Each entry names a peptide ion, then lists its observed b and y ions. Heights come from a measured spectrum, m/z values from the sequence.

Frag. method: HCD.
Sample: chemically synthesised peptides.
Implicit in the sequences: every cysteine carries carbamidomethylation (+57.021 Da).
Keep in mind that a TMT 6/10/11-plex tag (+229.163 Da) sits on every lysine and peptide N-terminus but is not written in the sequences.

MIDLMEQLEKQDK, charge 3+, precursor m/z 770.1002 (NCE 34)
361.211; 370 <b1>
376.276; 1000 <y1>
474.295; 200 <b2>
488.813; 480 <y4 2+>
491.303; 180 <y2>
553.335; 170 <y5 2+>
589.322; 740 <b3>
609.877; 150 <y6 2+>
619.361; 160 <y3>
673.906; 260 <y7 2+>
702.406; 170 <b4>
738.427; 190 <y8 2+>
803.947; 170 <y9 2+>
833.446; 150 <b5>
845.470; 160 <b10 2+>
860.489; 590 <y10 2+>
909.499; 110 <b11 2+>
918.003; 220 <y11 2+>
962.489; 140 <b6>
967.012; 580 <b12 2+>
974.545; 240 <y12 2+>
1090.547; 80 <b7>
1105.662; 60 <y5>
1203.631; 30 <b8>
1218.746; 20 <y6>
1332.674; 40 <b9>

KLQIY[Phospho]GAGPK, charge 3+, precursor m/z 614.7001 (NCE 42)
237.168; 70 <y2 2+>
265.679; 20 <y3 2+>
294.218; 260 <b1 2+>
350.760; 270 <b2 2+>
376.276; 190 <y1>
414.789; 1000 <b3 2+>
471.331; 240 <b4 2+>
473.328; 330 <y2>
530.350; 360 <y3>
587.428; 150 <b1>
592.846; 90 <b5 2+>
601.387; 110 <y4>
621.357; 90 <b6 2+>
656.875; 50 <b7 2+>
658.409; 240 <y5>
685.386; 30 <b8 2+>
700.512; 60 <b2>
828.571; 80 <b3>
901.438; 80 <y6>
941.655; 30 <b4>
1014.522; 40 <y7>
1255.665; 10 <y9>
1369.765; 10 <b8>

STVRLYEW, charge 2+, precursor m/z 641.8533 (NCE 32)
205.097; 210 <y1>
317.202; 100 <b1>
334.140; 50 <y2>
337.213; 260 <b4 2+>
393.755; 50 <b5 2+>
418.250; 110 <b2>
475.287; 150 <b6 2+>
497.203; 20 <y3>
517.318; 140 <b3>
539.808; 1000 <b7 2+>
673.419; 30 <b4>
766.388; 40 <y5>
786.503; 20 <b5>
865.457; 50 <y6>
949.567; 40 <b6>
966.504; 130 <y7>
1078.609; 60 <b7>

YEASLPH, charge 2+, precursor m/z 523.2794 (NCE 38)
156.077; 510 <y1>
253.130; 640 <y2>
393.234; 80 <b1>
522.276; 150 <b2>
593.313; 250 <b3>
680.345; 1000 <b4>
793.429; 350 <b5>

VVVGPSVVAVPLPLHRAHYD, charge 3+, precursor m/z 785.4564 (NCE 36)
297.108; 40 <y2>
329.239; 280 <b1>
399.686; 30 <y6 2+>
428.307; 250 <b2>
504.754; 310 <y8 2+>
527.375; 350 <b3>
561.296; 30 <y9 2+>
584.397; 390 <b4>
609.823; 70 <y10 2+>
661.305; 70 <y5>
768.482; 450 <b6>
798.364; 60 <y6>
867.550; 720 <b7>
966.619; 230 <b8>
1008.501; 490 <y8>
1037.656; 300 <b9>
1121.585; 80 <y9>
1136.724; 70 <b10>
1218.638; 1000 <y10>
1317.706; 90 <y11>
1388.743; 90 <y12>
1487.812; 50 <y13>